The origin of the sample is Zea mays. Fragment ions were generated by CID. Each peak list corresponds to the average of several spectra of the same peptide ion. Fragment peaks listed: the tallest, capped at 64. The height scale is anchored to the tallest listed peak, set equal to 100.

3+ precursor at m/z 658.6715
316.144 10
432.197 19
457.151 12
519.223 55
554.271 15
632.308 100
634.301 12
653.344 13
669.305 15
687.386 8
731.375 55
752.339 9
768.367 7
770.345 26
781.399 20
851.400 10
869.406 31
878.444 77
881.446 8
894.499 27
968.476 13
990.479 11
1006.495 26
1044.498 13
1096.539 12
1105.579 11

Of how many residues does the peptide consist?
17 residues long.

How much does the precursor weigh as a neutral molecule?
1972.993 Da; that is (m/z − 1.00728) times 3.

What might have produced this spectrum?
SLDPEDIVVQFVISC[Carbamidomethyl]PR (almost certain)

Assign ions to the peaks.
b3+ 316.144
y3+ 432.197
int. DPED 457.151
y4+ 519.223
int. PEDIV 554.271
y5+ 632.308
int. PEDIVV 653.344
y6+ 731.375
b7-H2O+ 752.339
b7+ 770.345
y13++ 781.399
b8-H2O+ 851.400
b8+ 869.406
y7+ 878.444
b9+ 968.476
y8+ 1006.495
b10+ 1096.539
y9+ 1105.579

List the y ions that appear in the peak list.
y3, y4, y5, y6, y7, y8, y9 and y13.

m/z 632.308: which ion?
m/z 632.308 is y5+: the last 5 residues (ISCPR), charge 1+.